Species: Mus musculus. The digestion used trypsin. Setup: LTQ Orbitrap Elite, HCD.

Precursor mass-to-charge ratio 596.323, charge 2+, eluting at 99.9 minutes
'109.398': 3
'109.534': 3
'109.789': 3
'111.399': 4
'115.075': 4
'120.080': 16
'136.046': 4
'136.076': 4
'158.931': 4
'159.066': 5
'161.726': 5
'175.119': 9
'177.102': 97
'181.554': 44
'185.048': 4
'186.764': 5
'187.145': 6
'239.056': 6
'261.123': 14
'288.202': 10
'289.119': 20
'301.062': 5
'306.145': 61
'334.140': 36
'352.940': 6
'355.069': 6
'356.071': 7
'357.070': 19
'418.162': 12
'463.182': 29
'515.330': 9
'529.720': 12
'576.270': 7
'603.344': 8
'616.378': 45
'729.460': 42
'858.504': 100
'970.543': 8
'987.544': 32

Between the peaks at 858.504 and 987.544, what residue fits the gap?
Delta = 129.040; match: glutamate (E) (residue mass 129.043).

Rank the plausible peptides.
  (cam)-FEELTNLIR [0.85]

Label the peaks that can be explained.
120.080 -> F immonium; 175.119 -> y1; 177.102 -> a1; 288.202 -> y2; 306.145 -> a2; 334.140 -> b2; 463.182 -> b3; 515.330 -> y4; 576.270 -> b4; 616.378 -> y5; 729.460 -> y6; 858.504 -> y7; 987.544 -> y8

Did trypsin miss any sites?
None were missed.

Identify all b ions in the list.
b2, b3 and b4.

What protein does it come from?
Eukaryotic translation initiation factor 3 subunit C (Eif3c, Q8R1B4), residues 57 to 65.

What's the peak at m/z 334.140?
m/z 334.140 = b2; the first 2 residues (FE), charge 1+.